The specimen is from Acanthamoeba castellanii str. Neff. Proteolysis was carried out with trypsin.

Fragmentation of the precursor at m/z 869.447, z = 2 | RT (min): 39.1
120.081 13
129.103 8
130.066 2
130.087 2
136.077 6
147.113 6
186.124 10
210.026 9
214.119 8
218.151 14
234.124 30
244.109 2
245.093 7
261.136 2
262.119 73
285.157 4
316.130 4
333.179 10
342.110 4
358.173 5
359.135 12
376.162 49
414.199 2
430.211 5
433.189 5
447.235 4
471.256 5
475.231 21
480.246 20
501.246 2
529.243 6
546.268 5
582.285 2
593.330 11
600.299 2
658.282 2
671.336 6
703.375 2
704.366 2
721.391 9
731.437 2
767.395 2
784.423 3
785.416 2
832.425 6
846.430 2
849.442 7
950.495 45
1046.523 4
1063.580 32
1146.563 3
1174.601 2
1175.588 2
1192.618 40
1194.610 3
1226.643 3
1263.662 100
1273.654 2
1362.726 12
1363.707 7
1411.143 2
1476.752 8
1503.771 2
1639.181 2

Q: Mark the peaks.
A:
147.113: y1
218.151: y2
333.179: y3
480.246: y4
593.330: y5
721.391: y6
849.442: y7
950.495: y8
1063.580: y9
1192.618: y10
1263.662: y11
1362.726: y12
262.119: b2
376.162: b3
475.231: b4
546.268: b5
129.103: y1-H2O
130.087: y1-NH3
703.375: y6-H2O
704.366: y6-NH3
832.425: y7-NH3
1174.601: y10-H2O
1175.588: y10-NH3
244.109: b2-H2O
245.093: b2-NH3
359.135: b3-NH3
529.243: b5-NH3
658.282: b6-NH3
234.124: a2
447.235: a4
186.124: internal-NV-CO
214.119: internal-NV
285.157: internal-NVA
358.173: internal-TQQ
414.199: internal-NVAE
471.256: internal-ITQQ
120.081: imm. F

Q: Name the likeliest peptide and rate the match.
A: NFNVAEITQQIFDAK (prob. 0.99)

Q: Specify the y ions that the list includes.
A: y1, y2, y3, y4, y5, y6, y7, y8, y9, y10, y11 and y12.